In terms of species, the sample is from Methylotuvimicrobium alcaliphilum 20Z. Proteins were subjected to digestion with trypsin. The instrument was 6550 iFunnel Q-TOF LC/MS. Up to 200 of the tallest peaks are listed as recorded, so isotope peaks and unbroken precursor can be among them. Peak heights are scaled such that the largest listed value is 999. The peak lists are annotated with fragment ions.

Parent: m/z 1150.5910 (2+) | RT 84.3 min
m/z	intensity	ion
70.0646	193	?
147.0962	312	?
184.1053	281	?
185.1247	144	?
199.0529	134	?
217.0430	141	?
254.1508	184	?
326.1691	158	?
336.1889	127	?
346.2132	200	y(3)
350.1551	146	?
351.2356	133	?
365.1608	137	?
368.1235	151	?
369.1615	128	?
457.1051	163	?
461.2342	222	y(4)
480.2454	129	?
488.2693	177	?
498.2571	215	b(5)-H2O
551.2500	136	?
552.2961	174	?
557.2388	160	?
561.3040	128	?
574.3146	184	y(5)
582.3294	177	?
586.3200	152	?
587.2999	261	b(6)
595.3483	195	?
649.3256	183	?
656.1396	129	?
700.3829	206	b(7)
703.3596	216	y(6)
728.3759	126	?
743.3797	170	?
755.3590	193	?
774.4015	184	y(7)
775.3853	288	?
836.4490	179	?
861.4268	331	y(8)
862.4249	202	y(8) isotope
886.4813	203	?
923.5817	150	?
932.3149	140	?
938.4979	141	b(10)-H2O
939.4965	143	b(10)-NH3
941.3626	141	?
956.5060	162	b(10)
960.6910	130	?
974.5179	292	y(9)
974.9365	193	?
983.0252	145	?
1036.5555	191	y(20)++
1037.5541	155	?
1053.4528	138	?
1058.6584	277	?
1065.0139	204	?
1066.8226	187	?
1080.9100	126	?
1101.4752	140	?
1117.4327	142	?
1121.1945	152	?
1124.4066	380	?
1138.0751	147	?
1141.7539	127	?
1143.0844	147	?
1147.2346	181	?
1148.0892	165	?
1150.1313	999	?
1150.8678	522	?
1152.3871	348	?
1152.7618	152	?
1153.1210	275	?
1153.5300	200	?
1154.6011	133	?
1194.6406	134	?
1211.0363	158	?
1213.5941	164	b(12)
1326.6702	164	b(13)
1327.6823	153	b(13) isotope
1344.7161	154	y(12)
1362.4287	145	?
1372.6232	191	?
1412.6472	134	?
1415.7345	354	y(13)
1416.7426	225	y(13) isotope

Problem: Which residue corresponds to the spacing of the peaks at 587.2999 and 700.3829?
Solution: The difference is 113.0830, which corresponds to leucine or isoleucine (L/I), residue mass 113.0841.

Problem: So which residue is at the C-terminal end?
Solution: The residue is lysine (K).

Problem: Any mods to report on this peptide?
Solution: No, nothing to report.

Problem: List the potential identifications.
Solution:
1. EVSSLALNAAEQILSAEIDQAK: 90%

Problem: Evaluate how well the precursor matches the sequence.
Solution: The calculated m/z equals 1150.6026; accordingly, the error equals -10.1 ppm.

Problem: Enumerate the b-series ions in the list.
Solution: b6, b7, b10, b12 and b13.

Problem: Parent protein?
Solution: ATP synthase subunit b (atpF, G4SWW5), residues 123 to 144.